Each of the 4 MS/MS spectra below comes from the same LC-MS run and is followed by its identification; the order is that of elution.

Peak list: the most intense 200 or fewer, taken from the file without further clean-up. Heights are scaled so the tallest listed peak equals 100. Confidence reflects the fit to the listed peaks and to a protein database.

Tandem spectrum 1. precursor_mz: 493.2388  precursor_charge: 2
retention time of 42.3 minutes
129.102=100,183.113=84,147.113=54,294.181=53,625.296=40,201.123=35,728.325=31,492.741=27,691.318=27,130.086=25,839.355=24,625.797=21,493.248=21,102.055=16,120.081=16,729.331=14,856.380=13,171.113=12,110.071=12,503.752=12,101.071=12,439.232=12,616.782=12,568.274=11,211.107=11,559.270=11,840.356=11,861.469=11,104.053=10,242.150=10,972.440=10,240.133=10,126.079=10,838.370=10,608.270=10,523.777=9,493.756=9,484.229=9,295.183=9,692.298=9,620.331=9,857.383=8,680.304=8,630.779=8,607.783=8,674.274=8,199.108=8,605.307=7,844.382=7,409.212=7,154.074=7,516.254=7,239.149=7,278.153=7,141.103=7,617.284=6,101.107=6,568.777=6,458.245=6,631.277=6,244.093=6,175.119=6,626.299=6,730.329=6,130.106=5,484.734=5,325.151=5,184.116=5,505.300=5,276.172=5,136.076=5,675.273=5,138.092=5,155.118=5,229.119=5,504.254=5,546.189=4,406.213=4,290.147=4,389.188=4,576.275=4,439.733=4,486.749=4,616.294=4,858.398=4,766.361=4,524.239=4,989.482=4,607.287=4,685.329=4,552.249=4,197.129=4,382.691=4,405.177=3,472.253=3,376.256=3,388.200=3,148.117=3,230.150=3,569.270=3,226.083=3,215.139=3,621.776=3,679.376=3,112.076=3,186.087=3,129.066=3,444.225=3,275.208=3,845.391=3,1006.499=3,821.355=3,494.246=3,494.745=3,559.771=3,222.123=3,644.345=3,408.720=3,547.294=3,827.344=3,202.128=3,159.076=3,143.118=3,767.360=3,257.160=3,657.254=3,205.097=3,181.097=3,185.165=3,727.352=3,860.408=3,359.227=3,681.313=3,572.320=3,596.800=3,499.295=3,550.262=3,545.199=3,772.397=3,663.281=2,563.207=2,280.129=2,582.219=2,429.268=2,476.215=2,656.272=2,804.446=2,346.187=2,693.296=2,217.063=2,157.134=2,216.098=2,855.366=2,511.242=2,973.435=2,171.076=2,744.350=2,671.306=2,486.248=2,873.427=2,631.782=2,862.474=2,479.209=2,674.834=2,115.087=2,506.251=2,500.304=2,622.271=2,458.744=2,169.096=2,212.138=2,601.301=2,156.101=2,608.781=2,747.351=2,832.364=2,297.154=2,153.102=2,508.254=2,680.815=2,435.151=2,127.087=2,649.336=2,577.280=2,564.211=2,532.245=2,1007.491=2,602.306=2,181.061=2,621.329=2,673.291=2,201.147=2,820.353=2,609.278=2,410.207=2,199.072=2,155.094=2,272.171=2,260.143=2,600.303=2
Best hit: KQGFDDFK at M+1, probability 90%
Backbone bonds with an ion: 7 of 7
Fragment ions:
| m/z | ion |
|---|---|
| 101.071 | imm(Q) |
| 101.107 | a1 |
| 120.081 | imm(F) |
| 129.102 | y1-H2O |
| 130.086 | y1-NH3 |
| 130.106 | y1-H2O isotope |
| 147.113 | y1 |
| 148.117 | y1 isotope |
| 222.123 | b4-H2O++ |
| 239.149 | b2-H2O |
| 240.133 | b2-NH3 |
| 257.160 | b2 |
| 276.172 | y2-H2O |
| 280.129 | b5-NH3++ |
| 294.181 | y2 |
| 295.183 | y2 isotope |
| 297.154 | b3-NH3 |
| 409.212 | y3 |
| 435.151 | internal GFDD |
| 444.225 | b4-NH3 |
| 484.229 | precursor-NH3++ |
| 484.734 | precursor-NH3++ isotope |
| 492.741 | precursor++ |
| 524.239 | y4 |
| 576.275 | b5 |
| 577.280 | b5 isotope |
| 671.306 | y5 |
| 673.291 | b6-H2O |
| 674.274 | b6-NH3 |
| 675.273 | b6-NH3 isotope |
| 728.325 | y6 |
| 729.331 | y6 isotope |
| 730.329 | y6 2nd isotope |
| 820.353 | b7-H2O |
| 821.355 | b7-NH3 |
| 838.370 | b7 |
| 839.355 | y7-NH3 |
| 840.356 | y7-NH3 isotope |
| 856.380 | y7 |
| 857.383 | y7 isotope |

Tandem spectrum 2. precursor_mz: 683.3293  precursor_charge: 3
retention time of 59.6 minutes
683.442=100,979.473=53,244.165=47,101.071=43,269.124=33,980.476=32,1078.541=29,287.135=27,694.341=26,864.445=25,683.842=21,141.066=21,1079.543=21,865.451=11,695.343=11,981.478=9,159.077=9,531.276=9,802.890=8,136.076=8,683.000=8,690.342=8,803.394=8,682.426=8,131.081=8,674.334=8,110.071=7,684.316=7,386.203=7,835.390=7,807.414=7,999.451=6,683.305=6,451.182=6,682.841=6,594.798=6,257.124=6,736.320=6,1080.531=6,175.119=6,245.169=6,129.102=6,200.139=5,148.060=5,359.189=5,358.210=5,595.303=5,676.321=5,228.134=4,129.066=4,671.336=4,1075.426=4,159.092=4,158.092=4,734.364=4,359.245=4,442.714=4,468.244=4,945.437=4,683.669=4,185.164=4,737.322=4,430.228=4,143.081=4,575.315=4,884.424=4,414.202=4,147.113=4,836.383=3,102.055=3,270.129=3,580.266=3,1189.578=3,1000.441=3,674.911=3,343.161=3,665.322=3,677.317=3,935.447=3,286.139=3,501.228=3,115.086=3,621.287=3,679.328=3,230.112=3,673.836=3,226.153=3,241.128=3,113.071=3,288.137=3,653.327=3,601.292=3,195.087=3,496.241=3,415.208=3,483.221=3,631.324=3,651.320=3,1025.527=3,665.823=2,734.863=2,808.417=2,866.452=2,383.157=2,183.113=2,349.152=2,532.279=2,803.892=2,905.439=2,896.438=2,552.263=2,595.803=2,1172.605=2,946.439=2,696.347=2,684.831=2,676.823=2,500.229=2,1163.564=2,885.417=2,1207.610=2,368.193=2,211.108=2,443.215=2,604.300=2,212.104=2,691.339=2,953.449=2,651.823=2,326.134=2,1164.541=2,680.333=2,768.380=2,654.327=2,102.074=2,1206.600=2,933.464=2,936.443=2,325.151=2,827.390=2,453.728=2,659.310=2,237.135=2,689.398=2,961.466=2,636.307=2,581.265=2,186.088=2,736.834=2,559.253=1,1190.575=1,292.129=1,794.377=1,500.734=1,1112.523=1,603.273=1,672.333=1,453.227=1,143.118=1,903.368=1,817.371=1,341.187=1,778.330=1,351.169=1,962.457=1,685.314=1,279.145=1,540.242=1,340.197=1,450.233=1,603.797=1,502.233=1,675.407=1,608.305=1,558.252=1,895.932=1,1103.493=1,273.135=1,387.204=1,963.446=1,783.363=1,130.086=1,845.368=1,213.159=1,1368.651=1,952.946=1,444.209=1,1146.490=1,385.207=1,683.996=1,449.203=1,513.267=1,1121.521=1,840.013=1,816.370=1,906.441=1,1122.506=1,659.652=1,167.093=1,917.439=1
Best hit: AANWHVQQIDGHDTDAIR at M+1, probability 99%
Backbone bonds with an ion: 13 of 17
Fragment ions:
| m/z | ion |
|---|---|
| 101.071 | imm(Q) |
| 102.074 | imm(Q) isotope |
| 110.071 | imm(H) |
| 115.086 | a2 |
| 143.081 | b2 |
| 158.092 | y1-NH3 |
| 159.092 | imm(W) |
| 175.119 | y1 |
| 257.124 | b3 |
| 286.139 | internal IDG |
| 359.245 | y3 |
| 414.202 | y7++ |
| 442.714 | y8++ |
| 443.215 | y8++ isotope |
| 500.229 | y9++ |
| 500.734 | y9++ isotope |
| 575.315 | y5 |
| 580.266 | b5 |
| 581.265 | b5 isotope |
| 676.321 | y12-NH3++ |
| 676.823 | y12-NH3++ isotope |
| 679.328 | b6 |
| 680.333 | b6 isotope |
| 683.000 | precursor+++ |
| 690.342 | y6 |
| 691.339 | y6 isotope |
| 734.364 | y13++ |
| 734.863 | y13++ isotope |
| 736.834 | b13++ |
| 794.377 | y14-NH3++ |
| 802.890 | y14++ |
| 803.394 | y14++ isotope |
| 803.892 | y14++ 2nd isotope |
| 884.424 | y8 |
| 895.932 | y15++ |
| 896.438 | y15++ isotope |
| 917.439 | b8-H2O |
| 935.447 | b8 |
| 936.443 | b8 isotope |
| 952.946 | y16++ |
| 953.449 | y16++ isotope |
| 979.473 | y17-H2O++ |
| 999.451 | y9 |
| 1112.523 | y10 |
| 1163.564 | b10 |
| 1368.651 | y12 |

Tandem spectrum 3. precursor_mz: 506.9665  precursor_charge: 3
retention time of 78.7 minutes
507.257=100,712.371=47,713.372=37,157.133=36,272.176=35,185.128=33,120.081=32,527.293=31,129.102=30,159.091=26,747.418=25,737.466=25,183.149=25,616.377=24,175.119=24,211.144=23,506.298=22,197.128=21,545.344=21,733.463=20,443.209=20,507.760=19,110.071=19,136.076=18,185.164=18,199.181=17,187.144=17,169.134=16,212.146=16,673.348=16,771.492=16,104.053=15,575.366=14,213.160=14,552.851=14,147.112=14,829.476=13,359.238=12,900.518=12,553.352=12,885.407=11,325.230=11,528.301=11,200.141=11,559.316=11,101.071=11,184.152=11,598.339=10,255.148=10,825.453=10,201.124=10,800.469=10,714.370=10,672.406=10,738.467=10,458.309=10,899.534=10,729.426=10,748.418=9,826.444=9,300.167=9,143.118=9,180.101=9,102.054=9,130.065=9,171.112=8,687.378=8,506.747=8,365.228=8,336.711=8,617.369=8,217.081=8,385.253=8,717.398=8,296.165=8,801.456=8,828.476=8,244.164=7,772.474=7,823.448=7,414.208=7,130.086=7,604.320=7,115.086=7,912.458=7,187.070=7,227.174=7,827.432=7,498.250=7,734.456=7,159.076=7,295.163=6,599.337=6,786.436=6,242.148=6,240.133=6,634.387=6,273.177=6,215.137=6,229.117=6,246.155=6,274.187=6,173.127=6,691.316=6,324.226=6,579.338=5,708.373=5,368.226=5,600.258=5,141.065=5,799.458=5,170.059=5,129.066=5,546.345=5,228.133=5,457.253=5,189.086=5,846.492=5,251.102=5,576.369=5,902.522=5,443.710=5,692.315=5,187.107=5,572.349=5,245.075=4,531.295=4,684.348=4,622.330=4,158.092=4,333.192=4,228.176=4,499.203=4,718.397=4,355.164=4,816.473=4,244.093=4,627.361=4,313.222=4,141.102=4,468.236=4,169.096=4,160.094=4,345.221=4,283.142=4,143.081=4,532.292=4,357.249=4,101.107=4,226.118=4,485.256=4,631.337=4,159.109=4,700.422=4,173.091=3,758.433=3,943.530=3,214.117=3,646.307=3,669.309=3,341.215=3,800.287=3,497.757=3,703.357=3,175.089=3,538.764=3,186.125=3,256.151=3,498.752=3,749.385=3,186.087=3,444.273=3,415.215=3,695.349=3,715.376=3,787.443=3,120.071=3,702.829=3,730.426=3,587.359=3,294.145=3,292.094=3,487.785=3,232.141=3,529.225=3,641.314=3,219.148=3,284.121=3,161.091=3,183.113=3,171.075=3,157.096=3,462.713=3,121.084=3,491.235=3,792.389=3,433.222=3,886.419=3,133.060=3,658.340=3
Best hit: KVHPLPVMASVLAR at M+1, probability 90%
Backbone bonds with an ion: 10 of 13
Fragment ions:
| m/z | ion |
|---|---|
| 101.107 | a1 |
| 104.053 | imm(M) |
| 110.071 | imm(H) |
| 158.092 | y1-NH3 |
| 175.119 | y1 |
| 211.144 | b2-NH3 |
| 246.155 | y2 |
| 336.711 | b6++ |
| 359.238 | y3 |
| 365.228 | b3 |
| 444.273 | b4-H2O |
| 458.309 | y4 |
| 545.344 | y5 |
| 546.345 | y5 isotope |
| 575.366 | b5 |
| 576.369 | b5 isotope |
| 616.377 | y6 |
| 672.406 | b6 |
| 747.418 | y7 |
| 748.418 | y7 isotope |
| 771.492 | b7 |
| 828.476 | y8-H2O |
| 829.476 | y8-NH3 |
| 846.492 | y8 |
| 902.522 | b8 |
| 943.530 | y9 |

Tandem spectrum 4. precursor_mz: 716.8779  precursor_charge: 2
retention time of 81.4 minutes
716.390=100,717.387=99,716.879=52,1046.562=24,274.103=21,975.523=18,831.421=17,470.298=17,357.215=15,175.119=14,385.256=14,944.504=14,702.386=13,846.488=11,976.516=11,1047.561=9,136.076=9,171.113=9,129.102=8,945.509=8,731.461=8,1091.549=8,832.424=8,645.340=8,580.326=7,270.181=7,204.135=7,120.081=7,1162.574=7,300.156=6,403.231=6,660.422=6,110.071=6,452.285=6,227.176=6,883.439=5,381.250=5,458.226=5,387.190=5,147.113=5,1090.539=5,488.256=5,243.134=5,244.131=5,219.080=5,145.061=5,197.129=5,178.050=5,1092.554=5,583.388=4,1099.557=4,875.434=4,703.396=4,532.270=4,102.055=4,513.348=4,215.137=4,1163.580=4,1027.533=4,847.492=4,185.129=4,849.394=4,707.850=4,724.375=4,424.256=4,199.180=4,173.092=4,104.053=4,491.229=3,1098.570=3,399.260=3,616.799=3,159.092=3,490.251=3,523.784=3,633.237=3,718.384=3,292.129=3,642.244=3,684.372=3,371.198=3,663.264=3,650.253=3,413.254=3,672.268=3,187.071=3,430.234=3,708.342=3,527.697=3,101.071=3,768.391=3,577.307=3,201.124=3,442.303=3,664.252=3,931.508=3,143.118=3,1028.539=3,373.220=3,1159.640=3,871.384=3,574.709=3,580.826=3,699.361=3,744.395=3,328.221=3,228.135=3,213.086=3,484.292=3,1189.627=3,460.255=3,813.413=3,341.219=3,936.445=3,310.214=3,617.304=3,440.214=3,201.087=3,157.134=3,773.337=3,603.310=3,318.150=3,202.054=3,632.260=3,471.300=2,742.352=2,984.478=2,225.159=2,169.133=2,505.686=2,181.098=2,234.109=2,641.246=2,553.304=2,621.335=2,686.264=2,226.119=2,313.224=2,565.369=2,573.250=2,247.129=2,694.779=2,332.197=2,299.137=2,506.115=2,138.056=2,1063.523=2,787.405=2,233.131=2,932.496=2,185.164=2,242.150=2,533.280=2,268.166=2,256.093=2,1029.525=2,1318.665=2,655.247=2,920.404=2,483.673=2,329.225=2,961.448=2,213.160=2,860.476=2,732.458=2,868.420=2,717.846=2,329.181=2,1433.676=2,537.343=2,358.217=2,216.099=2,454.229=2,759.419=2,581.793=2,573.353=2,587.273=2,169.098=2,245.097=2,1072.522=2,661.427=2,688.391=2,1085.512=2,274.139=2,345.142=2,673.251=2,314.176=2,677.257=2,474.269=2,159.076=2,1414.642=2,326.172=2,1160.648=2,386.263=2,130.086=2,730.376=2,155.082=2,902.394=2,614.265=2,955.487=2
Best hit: IGVAM(+15.99)IEGLEAQGK at M+1, probability 99%
Backbone bonds with an ion: 13 of 13
Fragment ions:
| m/z | ion |
|---|---|
| 101.071 | imm(Q) |
| 102.055 | imm(E) |
| 104.053 | imm(M) |
| 129.102 | y1-H2O |
| 130.086 | y1-NH3 |
| 143.118 | a2 |
| 147.113 | y1 |
| 171.113 | b2 |
| 204.135 | y2 |
| 228.135 | internal GVA |
| 270.181 | b3 |
| 300.156 | internal IEG |
| 313.224 | a4 |
| 318.150 | internal VAM(+15.99) |
| 332.197 | y3 |
| 341.219 | b4 |
| 403.231 | y4 |
| 424.256 | b5-CH4SO |
| 488.256 | b5 |
| 532.270 | y5 |
| 537.343 | b6-CH4SO |
| 581.793 | y11++ |
| 684.372 | y7-H2O |
| 702.386 | y7 |
| 730.376 | b7 |
| 787.405 | b8 |
| 813.413 | y8-H2O |
| 831.421 | y8 |
| 832.424 | y8 isotope |
| 944.504 | y9 |
| 945.509 | y9 isotope |
| 1029.525 | b10 |
| 1091.549 | y10 |
| 1092.554 | y10 isotope |
| 1162.574 | y11 |
| 1163.580 | y11 isotope |
| 1318.665 | y13 |

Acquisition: Proteolysis was carried out with trypsin. The instrument was Orbitrap Exploris 480, and the fragmentation method was HCD.